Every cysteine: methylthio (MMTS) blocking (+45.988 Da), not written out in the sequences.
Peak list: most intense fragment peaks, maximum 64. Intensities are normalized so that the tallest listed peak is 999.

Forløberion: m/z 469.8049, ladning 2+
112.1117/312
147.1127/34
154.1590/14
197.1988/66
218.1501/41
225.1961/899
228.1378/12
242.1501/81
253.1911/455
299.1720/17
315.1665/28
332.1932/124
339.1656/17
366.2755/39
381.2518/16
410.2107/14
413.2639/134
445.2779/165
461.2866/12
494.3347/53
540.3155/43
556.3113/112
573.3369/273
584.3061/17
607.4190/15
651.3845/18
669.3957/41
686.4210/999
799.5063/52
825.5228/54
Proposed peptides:
* [Delta:H(2)C(2)]-ILIQLNAK (fair, 70%)
Precursor neutral mass: 937.595 Da
Explained peaks:
a1: 112.1117
y1: 147.1127
y2: 218.1501
a2: 225.1961
internal IQ: 242.1501
b2: 253.1911
internal LNA: 299.1720
y3-NH3: 315.1665
y3: 332.1932
b3: 366.2755
y4: 445.2779
b4: 494.3347
y5-NH3: 556.3113
y5: 573.3369
b5: 607.4190
y6-NH3: 669.3957
y6: 686.4210
y7: 799.5063

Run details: Proteins were digested with trypsin. Data were collected on LTQ Orbitrap Elite.